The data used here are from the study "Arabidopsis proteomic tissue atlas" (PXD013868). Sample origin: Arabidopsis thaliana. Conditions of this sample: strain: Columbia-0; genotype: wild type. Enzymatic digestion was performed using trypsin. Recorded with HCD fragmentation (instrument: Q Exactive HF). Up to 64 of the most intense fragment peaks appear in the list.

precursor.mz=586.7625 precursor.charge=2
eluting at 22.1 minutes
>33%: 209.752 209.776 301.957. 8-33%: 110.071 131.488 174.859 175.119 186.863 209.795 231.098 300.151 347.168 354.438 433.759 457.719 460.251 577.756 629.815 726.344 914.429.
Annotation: 577.756 -> precursor-H2O++; 460.251 -> y4; 347.168 -> y3; 175.119 -> y1; 110.071 -> H immonium; 726.344 -> y6; 914.429 -> y8; 231.098 -> a2; 457.719 -> y8++
Candidate: EETSEHLGDR 99%
Formula: C46H73N15O21; Theoretical neutral mass: 1171.5105 Da; Mass error: -0.1 ppm; Bonds covered: 5 of 9; Neutral mass: 1171.510 Da; Stretches of unproven order: T3-S4, E5-H6, G8-D9